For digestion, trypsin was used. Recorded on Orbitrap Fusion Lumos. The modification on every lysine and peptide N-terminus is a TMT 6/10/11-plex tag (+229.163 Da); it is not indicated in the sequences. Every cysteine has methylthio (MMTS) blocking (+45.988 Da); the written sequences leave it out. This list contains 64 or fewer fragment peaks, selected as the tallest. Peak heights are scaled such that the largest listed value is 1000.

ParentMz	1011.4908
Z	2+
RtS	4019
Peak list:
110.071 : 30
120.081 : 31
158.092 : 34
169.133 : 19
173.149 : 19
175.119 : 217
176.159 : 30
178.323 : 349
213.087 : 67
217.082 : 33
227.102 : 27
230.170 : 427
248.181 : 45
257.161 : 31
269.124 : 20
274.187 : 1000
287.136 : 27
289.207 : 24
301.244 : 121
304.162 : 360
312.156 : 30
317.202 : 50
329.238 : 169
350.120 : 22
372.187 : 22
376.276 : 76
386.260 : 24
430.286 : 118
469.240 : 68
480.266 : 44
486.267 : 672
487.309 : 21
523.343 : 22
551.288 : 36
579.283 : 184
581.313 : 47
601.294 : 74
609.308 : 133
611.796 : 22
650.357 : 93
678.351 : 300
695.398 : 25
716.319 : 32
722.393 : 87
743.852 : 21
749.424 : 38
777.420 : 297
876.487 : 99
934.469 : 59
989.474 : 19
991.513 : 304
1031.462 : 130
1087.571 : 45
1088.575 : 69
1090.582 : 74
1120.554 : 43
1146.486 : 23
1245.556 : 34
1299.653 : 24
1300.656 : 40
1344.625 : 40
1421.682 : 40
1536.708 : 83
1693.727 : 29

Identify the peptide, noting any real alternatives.
VTCVVVDVSEDDPDVR
Assignment confidence: 99%

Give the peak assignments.
158.092 = y1-17 | 175.119 = y1 | 213.087 = internal DP | 217.082 = internal SE | 230.170 = cleaved tag | 257.161 = y2-17 | 274.187 = y2 | 301.244 = a1 | 312.156 = internal PDV | 329.238 = b1 | 350.120 = internal TCV | 372.187 = y3-17 | 430.286 = b2 | 469.240 = y4-17 | 486.267 = y4 | 551.288 = a3 | 579.283 = b3 | 601.294 = y5 | 650.357 = a4 | 678.351 = b4 | 716.319 = y6 | 749.424 = a5 | 777.420 = b5 | 876.487 = b6 | 991.513 = b7 | 1031.462 = y9 | 1090.582 = b8 | 1146.486 = y10 | 1245.556 = y11 | 1344.625 = y12 | 1421.682 = b11 | 1536.708 = b12 | 1693.727 = y15